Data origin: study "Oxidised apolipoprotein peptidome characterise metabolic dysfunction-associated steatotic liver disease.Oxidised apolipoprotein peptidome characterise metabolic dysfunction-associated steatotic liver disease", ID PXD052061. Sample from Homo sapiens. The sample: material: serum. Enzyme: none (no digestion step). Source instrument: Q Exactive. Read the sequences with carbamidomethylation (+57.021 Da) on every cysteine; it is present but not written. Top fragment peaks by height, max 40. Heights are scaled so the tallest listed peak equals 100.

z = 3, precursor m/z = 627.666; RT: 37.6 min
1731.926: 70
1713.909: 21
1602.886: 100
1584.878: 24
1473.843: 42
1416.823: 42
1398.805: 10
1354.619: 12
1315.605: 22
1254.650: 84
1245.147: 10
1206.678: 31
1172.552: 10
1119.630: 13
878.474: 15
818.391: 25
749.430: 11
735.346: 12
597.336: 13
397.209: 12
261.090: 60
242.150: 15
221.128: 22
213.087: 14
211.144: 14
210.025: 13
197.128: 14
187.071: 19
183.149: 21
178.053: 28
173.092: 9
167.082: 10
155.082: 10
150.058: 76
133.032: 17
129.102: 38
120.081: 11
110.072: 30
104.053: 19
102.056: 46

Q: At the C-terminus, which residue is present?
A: Methionine, i.e. M.

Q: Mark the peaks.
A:
150.058,y1 +M
749.430,b6
878.474,b7 +E
1206.678,b10 +KLS
1416.823,b12 +PL
1473.843,b13 +G
1602.886,b14 +E
1731.926,b15 +E
261.090,y2-H2O
1398.805,b12-H2O
1584.878,b14-H2O
1713.909,b15-H2O
183.149,int(PL-CO)
187.071,int(GE)
211.144,int(PL)
242.150,int(LQ)
397.209,int(PLGE)
102.056,Imm-E
104.053,Imm-M
110.072,Imm-H

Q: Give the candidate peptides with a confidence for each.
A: KLHELQEKLSPLGEEM (confidence 0.99)